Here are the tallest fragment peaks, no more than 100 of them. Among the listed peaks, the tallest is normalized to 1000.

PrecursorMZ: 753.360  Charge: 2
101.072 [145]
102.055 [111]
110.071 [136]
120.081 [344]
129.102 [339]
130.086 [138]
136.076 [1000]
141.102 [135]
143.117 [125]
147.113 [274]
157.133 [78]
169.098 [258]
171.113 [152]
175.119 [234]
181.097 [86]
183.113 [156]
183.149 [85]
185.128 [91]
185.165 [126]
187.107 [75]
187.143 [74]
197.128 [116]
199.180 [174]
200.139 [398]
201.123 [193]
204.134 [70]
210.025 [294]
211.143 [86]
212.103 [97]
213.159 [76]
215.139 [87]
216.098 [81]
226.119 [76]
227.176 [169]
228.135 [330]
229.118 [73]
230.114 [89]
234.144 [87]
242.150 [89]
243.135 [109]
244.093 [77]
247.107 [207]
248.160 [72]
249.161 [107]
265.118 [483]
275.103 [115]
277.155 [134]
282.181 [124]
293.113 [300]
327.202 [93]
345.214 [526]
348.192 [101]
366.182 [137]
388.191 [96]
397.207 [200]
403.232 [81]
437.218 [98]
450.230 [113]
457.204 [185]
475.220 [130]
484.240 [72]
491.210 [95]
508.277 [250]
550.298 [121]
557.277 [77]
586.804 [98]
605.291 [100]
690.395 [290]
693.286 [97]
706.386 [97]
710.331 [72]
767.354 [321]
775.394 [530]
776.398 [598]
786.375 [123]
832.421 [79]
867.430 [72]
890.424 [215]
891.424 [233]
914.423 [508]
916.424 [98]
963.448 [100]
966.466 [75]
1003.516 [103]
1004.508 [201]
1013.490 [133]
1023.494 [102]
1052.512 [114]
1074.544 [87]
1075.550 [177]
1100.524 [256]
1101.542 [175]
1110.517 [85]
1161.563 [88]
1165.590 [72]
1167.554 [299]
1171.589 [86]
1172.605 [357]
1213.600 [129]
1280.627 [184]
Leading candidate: EYLSVFGSDYPTK 0.99
Molecular formula: C70H100N14O23
Intensity explained: 33%
Backbone bonds with an ion: 10 of 12
Protein match: UDP-glucose 4-epimerase (VC_A0774, Q9KLH0)
Protein positions: 212-224
Organism: Vibrio cholerae
Measured neutral mass: 1504.705 Da
Order not fixed by the main ion series: E1-Y2, S8-D9
Peak assignments:
  102.055 a1
  120.081 Imm-F
  129.102 y1-H2O
  130.086 y1-NH3
  136.076 Imm-Y
  147.113 y1
  248.160 y2
  265.118 a2
  275.103 b2-H2O
  293.113 b2
  327.202 y3-H2O
  345.214 y3
  475.220 b4-H2O
  508.277 y4
  605.291 y5-H2O
  710.331 y6
  767.354 y7
  914.423 y8
  1013.490 y9
  1100.524 y10
  1213.600 y11

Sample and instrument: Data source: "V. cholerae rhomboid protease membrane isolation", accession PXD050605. Organism: Vibrio cholerae O1 biovar El Tor str. N16961. Enzyme used for proteolysis: trypsin. Spectrometer: Orbitrap Fusion Lumos.